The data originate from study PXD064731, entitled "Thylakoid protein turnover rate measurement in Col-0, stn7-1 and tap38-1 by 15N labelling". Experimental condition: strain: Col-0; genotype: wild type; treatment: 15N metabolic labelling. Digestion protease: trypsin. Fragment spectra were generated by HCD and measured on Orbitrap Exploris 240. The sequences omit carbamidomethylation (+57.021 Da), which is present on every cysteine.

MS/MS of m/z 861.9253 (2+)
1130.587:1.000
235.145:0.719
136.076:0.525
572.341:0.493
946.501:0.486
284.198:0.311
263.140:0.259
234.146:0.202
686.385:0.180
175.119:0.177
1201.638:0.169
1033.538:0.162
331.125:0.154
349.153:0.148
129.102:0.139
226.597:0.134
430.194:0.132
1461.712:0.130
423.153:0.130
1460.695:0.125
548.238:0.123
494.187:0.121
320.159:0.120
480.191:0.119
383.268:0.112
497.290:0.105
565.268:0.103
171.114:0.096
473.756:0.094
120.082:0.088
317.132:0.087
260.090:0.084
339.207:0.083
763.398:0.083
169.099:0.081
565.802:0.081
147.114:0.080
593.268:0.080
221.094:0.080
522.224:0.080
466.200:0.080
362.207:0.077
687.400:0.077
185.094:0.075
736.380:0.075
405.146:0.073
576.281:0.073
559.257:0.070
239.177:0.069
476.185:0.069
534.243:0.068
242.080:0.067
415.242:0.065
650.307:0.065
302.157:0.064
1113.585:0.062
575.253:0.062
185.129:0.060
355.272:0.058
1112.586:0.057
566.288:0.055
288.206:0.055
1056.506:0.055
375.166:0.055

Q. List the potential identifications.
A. VYGSDAPSPYNPLQSK (prob. 0.99)

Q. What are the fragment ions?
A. 147.114 y1, 234.146 y2, 362.207 y3, 572.341 y5, 686.385 y6, 946.501 y8, 473.756 y8^2+, 1033.538 y9, 1130.587 y10, 565.802 y10^2+, 1201.638 y11, 1460.695 y14, 263.140 b2, 320.159 b3, 522.224 b5, 593.268 b6, 129.102 y1-18, 1112.586 y10-18, 1113.585 y10-17, 650.307 y12-17^2+, 302.157 b3-18, 575.253 b6-18, 235.145 a2, 565.268 a6, 169.099 int(AP), 185.094 int(PS), 221.094 int(YG), 242.080 int(GSD-18), 260.090 int(GSD), 331.125 int(GSDA), 339.207 int(PLQ), 375.166 int(PYN), 423.153 int(YGSD), 559.257 int(PSPYN), 136.076 immonium Y